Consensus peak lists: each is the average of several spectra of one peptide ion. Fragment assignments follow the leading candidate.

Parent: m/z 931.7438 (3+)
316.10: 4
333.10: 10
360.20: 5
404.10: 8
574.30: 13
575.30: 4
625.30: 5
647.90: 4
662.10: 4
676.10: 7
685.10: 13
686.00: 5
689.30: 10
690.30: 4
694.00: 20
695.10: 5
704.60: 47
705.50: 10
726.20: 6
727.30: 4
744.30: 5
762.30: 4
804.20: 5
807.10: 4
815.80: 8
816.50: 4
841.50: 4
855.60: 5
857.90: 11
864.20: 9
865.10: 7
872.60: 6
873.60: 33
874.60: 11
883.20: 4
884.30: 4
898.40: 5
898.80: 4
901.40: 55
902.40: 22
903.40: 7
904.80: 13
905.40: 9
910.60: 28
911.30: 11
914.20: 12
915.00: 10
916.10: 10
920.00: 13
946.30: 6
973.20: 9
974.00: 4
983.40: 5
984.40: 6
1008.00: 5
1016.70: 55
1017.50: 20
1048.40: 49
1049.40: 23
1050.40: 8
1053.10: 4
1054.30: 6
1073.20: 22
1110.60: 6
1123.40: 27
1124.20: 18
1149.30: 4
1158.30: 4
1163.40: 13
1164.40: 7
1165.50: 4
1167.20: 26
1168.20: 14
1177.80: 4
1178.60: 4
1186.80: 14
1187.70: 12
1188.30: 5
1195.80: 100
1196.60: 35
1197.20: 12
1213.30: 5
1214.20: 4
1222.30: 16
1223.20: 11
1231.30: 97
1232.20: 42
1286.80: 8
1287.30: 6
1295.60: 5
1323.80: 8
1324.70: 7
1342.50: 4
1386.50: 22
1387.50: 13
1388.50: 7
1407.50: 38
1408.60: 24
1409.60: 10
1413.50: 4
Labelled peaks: y5 at 574.30, y6 at 689.30, y7 at 804.20, y8 at 901.40, y9 at 1048.40, y10 at 1163.40, y12 at 1407.50, y12^2 at 704.60, y15^2 at 872.60, y16^2 at 916.10, y17^2 at 973.20, y18^2 at 1016.70, y19^2 at 1073.20, y20^2 at 1123.40, y21^2 at 1167.20, y22^2 at 1195.80, b3 at 333.10, b4 at 404.10, b8 at 762.30, b14 at 1386.50, b14^2 at 694.00, b16^2 at 815.80, b17^2 at 873.60, b20^2 at 1053.10, b21^2 at 1110.60, b8-H2O at 744.30, b10-NH3 at 946.30, y23^2 or b23^2 at 1231.30, y25^2 or b25^2 at 1323.80, y5 isotope at 575.30, y6 isotope at 690.30, y8 isotope at 902.40, y9 isotope at 1049.40, y10 isotope at 1164.40, b14 isotope at 1387.50, y12 isotope at 1408.60
Possible identities:
* M[Oxidation]GQAGSTISNSHAQPFDFPDDNQNAK	0.99
Share of listed intensity explained: 59%
Protein match: Gap junction alpha-1 protein (Gja1, P08050)
Location: 320-345
Order not shown by the fragments: M1-Q3, H12-Q14, P15-F16, N22-K26

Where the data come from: The specimen is from Rattus norvegicus. Peptide fragmentation: CID. Fragment tolerance: 0.5 m/z.